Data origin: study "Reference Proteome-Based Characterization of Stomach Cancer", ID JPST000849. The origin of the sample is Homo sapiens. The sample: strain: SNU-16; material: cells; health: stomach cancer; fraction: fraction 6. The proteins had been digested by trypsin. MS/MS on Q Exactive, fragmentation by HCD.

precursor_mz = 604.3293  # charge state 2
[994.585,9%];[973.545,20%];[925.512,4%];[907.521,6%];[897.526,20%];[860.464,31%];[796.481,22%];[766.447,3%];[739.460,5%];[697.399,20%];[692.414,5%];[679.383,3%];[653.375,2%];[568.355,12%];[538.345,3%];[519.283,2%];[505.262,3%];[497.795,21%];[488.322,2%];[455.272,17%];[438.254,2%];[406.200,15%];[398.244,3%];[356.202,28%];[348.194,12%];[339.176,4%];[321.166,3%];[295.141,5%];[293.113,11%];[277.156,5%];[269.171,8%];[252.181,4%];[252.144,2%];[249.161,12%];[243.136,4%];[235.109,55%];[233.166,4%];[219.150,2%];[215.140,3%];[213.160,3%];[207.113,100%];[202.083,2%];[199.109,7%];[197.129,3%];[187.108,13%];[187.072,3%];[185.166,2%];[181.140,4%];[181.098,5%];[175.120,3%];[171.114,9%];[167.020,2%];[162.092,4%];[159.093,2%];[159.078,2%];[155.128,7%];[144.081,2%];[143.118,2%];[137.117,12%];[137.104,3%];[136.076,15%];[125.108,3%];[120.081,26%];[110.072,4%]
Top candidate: SFLYEIVSNK(+8)
ID confidence: very high, 99%
Close rivals: none
Modifications: a heavy SILAC label on K10
Calculated mass: 1206.6376 Da
Intensity explained: 70%
From protein: Deoxynucleoside triphosphate triphosphohydrolase SAMHD1 (SAMHD1, Q9Y3Z3)
Neutral mass: 1206.644 Da
What each peak is:
120.081,imm(F)
136.076,imm(Y)
137.117,y1-H2O
155.128,y1
185.166,IV-CO internal
187.108,VS internal
202.083,SN internal
207.113,a2
213.160,IV internal
215.140,EI-CO internal
235.109,b2
243.136,EI internal
249.161,LY-CO internal
252.144,y2-NH3
269.171,y2
277.156,LY internal
293.113,YE internal
339.176,y3-NH3
348.194,b3
356.202,y3
406.200,LYE internal
455.272,y4
519.283,LYEI internal
568.355,y5
679.383,y6-H2O
697.399,y6
860.464,y7
973.545,y8